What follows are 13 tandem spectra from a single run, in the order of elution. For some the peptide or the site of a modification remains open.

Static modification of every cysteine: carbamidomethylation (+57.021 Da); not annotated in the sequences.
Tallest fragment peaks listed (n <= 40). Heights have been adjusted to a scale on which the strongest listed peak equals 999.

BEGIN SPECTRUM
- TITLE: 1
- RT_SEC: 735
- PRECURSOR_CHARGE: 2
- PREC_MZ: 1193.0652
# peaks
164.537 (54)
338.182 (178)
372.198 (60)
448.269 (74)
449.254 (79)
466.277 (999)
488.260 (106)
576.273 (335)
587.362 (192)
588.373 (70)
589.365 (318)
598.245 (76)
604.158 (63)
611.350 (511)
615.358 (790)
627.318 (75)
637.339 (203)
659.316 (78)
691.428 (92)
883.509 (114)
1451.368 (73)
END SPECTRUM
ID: no confident match

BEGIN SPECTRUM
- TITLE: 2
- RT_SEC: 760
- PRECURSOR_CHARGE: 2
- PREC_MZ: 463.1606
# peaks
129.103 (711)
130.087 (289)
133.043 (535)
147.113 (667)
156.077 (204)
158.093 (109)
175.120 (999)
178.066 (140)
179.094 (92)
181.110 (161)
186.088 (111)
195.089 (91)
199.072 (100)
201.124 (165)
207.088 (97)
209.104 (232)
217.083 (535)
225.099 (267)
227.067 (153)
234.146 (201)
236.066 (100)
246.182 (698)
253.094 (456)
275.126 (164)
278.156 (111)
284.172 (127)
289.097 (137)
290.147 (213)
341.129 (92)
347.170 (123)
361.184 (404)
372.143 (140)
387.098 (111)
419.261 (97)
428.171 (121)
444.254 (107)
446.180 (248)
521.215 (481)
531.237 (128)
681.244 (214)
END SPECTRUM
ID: EDCCADR
Est. probability: 95%
Other contenders: -
Error: +0.1 ppm
Species: Dicentrarchus labrax
Identified fragments: {"imm. C(cam)": 133.043, "y1-NH3": 158.093, "y1": 175.120, "a2": 217.083, "b2-H2O": 227.067, "y2": 290.147, "y5 2+": 341.129, "y3": 361.184, "b3-H2O": 387.098, "y4": 521.215, "y5": 681.244}

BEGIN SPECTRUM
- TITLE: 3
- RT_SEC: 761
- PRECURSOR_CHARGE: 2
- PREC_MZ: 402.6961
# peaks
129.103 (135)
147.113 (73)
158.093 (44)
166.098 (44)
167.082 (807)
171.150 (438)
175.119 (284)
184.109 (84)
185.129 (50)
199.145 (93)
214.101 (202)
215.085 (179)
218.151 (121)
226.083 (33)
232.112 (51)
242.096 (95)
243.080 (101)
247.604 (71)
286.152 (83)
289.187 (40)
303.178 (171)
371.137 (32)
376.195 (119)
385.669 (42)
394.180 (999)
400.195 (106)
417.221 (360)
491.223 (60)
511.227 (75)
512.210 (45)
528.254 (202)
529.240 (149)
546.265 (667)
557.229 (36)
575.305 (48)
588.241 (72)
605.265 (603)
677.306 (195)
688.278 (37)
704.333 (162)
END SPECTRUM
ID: EGGREEK
Est. probability: 55%
Other contenders: something unlisted - 45%
Identified fragments: {"y1-H2O": 129.103, "y1": 147.113, "b3-H2O": 226.083, "p-NH3 2+": 394.180, "b4": 400.195, "b5-H2O": 511.227, "b5-NH3": 512.210, "b5": 529.240}

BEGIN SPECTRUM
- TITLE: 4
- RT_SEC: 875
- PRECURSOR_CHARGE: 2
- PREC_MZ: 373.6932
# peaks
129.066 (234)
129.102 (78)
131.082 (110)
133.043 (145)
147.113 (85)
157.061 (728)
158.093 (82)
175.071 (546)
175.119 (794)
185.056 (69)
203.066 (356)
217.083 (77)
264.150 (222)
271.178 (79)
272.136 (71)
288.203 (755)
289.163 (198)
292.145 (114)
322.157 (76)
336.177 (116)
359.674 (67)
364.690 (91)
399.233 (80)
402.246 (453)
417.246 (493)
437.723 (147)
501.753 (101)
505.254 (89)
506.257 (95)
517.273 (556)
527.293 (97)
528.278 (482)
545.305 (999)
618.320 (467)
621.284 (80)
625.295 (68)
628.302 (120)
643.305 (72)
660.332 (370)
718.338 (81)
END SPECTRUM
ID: GATDINR
Est. probability: 90%
Other contenders: -
Error: -0.0 ppm
Species: Dicentrarchus labrax
Identified fragments: {"b2": 129.066, "y1-NH3": 158.093, "y1": 175.119, "y2-NH3": 272.136, "y2": 289.163, "y6-H2O 2+": 336.177, "p-H2O 2+": 364.690, "y3": 402.246, "y4": 517.273, "y5": 618.320}

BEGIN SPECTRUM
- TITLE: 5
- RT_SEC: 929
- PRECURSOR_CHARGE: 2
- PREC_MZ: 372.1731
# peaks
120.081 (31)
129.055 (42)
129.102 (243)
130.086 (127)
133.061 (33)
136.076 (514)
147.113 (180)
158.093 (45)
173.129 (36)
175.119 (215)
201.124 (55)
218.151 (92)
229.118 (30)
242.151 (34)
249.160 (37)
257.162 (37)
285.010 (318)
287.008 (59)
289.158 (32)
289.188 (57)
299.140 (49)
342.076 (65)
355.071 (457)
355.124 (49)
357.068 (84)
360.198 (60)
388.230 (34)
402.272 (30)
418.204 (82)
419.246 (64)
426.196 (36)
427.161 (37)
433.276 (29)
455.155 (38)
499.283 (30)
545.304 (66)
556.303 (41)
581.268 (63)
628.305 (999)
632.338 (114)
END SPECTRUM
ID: unknown

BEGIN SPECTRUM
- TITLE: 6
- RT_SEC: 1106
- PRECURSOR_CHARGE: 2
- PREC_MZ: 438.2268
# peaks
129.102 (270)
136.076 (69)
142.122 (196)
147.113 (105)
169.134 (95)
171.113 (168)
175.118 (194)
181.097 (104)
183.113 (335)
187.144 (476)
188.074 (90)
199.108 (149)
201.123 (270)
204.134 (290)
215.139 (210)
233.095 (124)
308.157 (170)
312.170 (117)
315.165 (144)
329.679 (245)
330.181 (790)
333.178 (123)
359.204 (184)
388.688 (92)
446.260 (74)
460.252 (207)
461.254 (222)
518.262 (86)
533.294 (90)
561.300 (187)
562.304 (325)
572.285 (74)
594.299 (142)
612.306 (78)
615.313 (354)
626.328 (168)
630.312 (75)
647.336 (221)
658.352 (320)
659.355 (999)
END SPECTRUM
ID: EVNSLEGK
Est. probability: 98%
Other contenders: -
Error: -0.6 ppm
Species: Dicentrarchus labrax
Identified fragments: {"y1-H2O": 129.102, "y1": 147.113, "a2": 201.123, "y2": 204.134, "a3": 315.165, "y3": 333.178, "y4": 446.260, "y5": 533.294, "y6-NH3": 630.312, "y6": 647.336}
Probable co-eluting peptide: ITPTTPSR, 2+, precursor 436.75. Ions: y1 175.118, b2 215.139, y3 359.204, y4 460.252, y5 561.300, y6 658.352

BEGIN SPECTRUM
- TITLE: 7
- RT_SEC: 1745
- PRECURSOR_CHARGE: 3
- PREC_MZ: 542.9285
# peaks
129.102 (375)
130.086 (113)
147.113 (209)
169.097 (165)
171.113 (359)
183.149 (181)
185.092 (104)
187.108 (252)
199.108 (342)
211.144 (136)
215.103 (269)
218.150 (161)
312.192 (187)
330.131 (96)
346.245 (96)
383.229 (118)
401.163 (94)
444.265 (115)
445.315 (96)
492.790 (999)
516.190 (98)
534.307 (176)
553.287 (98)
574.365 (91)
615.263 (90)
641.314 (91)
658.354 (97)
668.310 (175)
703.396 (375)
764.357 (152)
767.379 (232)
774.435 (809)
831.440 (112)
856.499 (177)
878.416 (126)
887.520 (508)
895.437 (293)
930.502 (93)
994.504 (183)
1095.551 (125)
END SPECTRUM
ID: not identified

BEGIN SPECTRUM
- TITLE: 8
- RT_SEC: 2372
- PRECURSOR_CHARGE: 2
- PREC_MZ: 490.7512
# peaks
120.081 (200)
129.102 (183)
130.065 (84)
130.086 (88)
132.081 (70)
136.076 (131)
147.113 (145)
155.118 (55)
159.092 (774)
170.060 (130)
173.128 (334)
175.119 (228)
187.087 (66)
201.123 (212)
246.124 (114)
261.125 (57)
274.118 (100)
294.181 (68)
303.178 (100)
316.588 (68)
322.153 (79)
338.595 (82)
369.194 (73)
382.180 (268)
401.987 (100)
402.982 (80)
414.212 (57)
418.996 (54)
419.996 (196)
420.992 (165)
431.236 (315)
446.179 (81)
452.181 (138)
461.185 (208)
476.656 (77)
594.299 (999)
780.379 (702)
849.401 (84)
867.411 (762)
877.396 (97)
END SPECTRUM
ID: LSWYQQR
Est. probability: 95%
Other contenders: -
Error: +0.3 ppm
Identified fragments: {"imm. Y": 136.076, "imm. W": 159.092, "a2": 173.128, "y1": 175.119, "b2": 201.123, "int. SW-CO": 246.124, "int. SW": 274.118, "y2": 303.178, "b3-H2O": 369.194, "y5-NH3 2+": 382.180, "y3-NH3": 414.212, "y3": 431.236, "y4": 594.299, "y5": 780.379, "y6-H2O": 849.401, "y6": 867.411}

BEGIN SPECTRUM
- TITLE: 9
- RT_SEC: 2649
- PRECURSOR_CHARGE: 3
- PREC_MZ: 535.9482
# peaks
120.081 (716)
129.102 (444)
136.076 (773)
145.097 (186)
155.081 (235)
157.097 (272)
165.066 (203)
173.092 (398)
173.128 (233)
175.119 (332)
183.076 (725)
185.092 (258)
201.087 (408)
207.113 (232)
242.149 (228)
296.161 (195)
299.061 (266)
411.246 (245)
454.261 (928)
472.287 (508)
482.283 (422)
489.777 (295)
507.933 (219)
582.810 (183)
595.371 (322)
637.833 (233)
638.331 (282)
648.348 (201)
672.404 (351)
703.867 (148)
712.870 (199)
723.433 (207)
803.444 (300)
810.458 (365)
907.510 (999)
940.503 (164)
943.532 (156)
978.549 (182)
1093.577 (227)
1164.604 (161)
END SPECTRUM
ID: unidentified

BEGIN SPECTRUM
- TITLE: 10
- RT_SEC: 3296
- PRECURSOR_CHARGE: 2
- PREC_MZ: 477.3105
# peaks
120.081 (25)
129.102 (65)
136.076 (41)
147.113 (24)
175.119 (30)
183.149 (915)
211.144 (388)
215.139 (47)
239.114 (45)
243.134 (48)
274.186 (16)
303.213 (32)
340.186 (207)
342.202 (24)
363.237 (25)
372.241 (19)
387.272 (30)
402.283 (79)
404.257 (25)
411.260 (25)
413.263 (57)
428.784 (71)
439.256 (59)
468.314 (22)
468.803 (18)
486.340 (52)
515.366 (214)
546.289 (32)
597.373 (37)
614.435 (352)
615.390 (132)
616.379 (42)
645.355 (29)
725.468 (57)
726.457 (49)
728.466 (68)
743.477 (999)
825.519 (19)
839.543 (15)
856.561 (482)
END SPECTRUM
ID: (ac)-SVLPLRVK
Est. probability: 35%
Other contenders: something unlisted - 65%
Identified fragments: {"y1-H2O": 129.102, "y1": 147.113, "b3": 342.202, "y3": 402.283, "b7 2+": 404.257, "a4": 411.260, "b4": 439.256, "y4": 515.366}

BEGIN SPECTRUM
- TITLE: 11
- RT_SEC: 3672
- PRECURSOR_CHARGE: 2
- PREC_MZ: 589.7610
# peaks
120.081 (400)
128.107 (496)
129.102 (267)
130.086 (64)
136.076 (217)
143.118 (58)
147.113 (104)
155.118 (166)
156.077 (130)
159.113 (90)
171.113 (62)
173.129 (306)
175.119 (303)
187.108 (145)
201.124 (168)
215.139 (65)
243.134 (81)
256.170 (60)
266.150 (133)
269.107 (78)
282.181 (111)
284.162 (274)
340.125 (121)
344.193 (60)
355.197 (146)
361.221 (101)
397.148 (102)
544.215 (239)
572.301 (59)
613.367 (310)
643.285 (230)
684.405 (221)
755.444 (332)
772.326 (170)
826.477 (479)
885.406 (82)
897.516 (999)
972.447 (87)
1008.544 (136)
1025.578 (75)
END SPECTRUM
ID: unknown

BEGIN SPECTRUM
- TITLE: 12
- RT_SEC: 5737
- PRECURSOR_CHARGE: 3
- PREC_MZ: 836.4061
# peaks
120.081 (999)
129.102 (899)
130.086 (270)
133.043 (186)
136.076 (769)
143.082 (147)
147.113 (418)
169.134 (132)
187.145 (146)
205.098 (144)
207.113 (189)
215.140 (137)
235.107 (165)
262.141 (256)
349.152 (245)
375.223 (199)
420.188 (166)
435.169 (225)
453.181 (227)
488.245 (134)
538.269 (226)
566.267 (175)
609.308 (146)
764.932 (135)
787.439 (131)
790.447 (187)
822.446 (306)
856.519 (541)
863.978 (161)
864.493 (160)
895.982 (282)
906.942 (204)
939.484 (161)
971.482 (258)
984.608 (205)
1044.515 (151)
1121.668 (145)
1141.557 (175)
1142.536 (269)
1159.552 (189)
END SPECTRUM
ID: unknown

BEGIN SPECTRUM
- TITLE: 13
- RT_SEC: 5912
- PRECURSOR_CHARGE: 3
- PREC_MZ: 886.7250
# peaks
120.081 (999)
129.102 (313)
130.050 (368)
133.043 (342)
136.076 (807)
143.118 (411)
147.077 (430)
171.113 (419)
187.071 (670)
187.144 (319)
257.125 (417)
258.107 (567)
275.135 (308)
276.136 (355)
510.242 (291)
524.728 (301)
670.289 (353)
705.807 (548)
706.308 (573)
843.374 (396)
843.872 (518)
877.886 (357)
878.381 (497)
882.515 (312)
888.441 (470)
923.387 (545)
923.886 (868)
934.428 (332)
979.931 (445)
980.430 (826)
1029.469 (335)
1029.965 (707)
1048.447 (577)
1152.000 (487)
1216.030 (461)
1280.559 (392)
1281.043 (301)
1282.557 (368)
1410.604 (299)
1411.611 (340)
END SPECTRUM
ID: not identified

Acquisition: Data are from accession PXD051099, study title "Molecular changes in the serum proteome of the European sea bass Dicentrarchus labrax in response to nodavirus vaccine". Material from Dicentrarchus labrax was analysed. The study characterises the serum proteome of European sea bass by shotgun proteomics and compares serum from fish vaccinated against red-spotted grouper nervous necrosis nodavirus (RGNNV) with serum from unvaccinated fish. Experimental condition: material: blood serum. Proteins were digested with trypsin. The instrument used was Orbitrap Exploris 480.